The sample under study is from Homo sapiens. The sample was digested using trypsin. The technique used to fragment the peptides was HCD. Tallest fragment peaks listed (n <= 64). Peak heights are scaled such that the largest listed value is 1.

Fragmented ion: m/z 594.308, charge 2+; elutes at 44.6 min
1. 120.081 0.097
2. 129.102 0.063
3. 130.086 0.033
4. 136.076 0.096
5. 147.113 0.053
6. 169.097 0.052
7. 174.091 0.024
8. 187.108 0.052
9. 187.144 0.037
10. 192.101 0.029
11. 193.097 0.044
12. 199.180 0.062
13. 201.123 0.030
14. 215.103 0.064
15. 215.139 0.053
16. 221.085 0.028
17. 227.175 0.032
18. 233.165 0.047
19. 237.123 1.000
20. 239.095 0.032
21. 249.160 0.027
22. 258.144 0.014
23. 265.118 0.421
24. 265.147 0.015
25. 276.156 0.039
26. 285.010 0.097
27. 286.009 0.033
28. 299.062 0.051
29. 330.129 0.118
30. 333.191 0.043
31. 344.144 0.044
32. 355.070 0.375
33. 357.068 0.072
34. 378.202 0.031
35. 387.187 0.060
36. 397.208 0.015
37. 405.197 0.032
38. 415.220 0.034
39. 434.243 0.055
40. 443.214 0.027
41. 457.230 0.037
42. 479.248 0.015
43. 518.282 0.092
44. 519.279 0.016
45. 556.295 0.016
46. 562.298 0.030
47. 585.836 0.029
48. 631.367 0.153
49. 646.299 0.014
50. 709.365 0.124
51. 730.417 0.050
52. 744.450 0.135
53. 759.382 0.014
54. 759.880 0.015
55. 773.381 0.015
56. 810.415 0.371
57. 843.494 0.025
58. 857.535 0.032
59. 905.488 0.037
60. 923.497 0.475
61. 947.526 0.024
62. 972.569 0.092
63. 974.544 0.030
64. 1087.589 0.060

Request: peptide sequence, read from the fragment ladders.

Precursor m/z = 594.308, charge = 2+, neutral mass = 1186.601 Da.

The y-ion series, read from the C-terminus, with a start of 19.018 (water plus a proton):
y1 147.113: +128.095 = K
y2 333.191: +186.078 = W
y3 434.243: +101.052 = T
y4 562.298: +128.055 = Q
y5 709.365: +147.067 = F
y6 810.415: +101.050 = T
y7 923.497: +113.082 = L/I
Final y -> MH+: 264.11 = possibly T + Y

For the b series, read from the N-terminus and start from a proton (1.007):
b2 265.118: +264.111 = possibly T + Y
b3 378.202: +113.084 = L/I
b4 479.248: +101.046 = T

Partial sequence: <gap 264.111>LTFQTWK. I and L are not distinguished.

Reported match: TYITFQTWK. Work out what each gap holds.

264.111 = TY (calculated 264.111)
Its calculated mass is 1186.602 Da, and the precursor gives 1186.601.

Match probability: 99%
Fragment annotation: 237.123 -> a2, 923.497 -> y7, 265.118 -> b2, 810.415 -> y6, 709.365 -> y5, 120.081 -> imm. F, 136.076 -> imm. Y, 129.102 -> y1-H2O, 434.243 -> y3, 215.139 -> int IT, 147.113 -> y1, 333.191 -> y2, 187.144 -> int IT-CO, 905.488 -> y7-H2O, 130.086 -> y1-NH3, 378.202 -> b3, 562.298 -> y4, 479.248 -> b4